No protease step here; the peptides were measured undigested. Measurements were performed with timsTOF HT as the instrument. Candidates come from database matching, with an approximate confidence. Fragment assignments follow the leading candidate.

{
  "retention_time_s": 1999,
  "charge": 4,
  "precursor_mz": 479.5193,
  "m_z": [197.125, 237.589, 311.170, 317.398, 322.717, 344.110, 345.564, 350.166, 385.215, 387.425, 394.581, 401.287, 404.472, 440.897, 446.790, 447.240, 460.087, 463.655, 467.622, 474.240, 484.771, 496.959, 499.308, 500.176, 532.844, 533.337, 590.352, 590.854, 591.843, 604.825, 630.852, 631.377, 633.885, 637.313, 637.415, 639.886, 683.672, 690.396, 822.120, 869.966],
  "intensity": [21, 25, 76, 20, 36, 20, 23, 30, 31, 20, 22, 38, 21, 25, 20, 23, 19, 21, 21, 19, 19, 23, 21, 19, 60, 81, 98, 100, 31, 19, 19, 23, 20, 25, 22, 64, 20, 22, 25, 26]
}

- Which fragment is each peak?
  401.29: y3 +LLR; 637.42: y5 +HV; 446.79: y7++ +VR; 532.84: y9++ +TA; 590.35: y10++ +D; 639.89: y11++ +V; 197.13: b2 +PV; 311.17: b3 +N; 474.24: b4 +Y; 631.38: y11-NH3++; 590.85: y10++ iso1

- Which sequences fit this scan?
  PVNYYVDTAVRHVLLR
ID confidence: almost certain, 99%
Lower-ranked matches: none found

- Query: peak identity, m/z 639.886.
  Peak m/z 639.886 -> y11++: the last 11 residues (VDTAVRHVLLR), charge 2+.

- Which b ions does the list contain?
  b2, b3 and b4.

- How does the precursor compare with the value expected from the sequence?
  The m/z should be 479.5192 in theory, so the error is +0.3 ppm.